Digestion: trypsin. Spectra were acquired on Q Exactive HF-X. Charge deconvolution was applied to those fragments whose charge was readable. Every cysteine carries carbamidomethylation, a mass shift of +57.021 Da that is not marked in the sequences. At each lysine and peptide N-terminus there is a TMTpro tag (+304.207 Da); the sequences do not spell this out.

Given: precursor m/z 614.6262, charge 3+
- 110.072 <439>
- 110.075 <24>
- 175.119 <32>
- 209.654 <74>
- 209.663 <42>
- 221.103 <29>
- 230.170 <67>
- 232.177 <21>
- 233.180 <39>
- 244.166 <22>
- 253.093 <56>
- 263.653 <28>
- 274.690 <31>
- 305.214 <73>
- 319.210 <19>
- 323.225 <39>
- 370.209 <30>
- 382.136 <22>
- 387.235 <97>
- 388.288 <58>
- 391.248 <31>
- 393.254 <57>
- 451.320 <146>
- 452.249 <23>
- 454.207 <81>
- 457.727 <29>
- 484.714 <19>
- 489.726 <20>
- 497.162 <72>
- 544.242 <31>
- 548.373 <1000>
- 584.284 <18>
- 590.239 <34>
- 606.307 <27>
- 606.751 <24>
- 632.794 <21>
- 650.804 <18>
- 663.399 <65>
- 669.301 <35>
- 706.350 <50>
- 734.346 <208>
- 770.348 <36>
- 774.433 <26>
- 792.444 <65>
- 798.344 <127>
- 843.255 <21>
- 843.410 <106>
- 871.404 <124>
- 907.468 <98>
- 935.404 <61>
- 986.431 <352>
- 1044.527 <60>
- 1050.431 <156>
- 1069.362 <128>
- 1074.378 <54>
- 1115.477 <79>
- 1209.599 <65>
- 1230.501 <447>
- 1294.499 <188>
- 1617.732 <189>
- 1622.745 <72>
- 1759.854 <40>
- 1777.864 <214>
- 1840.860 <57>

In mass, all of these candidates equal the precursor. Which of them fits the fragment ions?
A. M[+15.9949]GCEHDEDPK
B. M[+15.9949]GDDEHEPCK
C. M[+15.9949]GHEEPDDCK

Candidate A, M[+15.9949]GCEHDEDPK. Matched b and y ions: 14 for A, 2 for B and 2 for C.

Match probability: 99%
What each peak is: immonium H (110.07); int HD (253.09); y2++ (274.69); tag ion (305.21); int EHD (382.14); y1 (451.32); b1 (452.25); int HDED (497.16); y2 (548.37); b7++ (590.24); y3 (663.40); b3 (669.30); b4-CH4SO (734.35); a4 (770.35); y4-H2O (774.43); y4 (792.44); b4 (798.34); b5-CH4SO (871.40); y5 (907.47); b5 (935.40); b6-CH4SO (986.43); y6 (1044.53); b6 (1050.43); b7-CH4SO (1115.48); b8-CH4SO (1230.50); b8 (1294.50)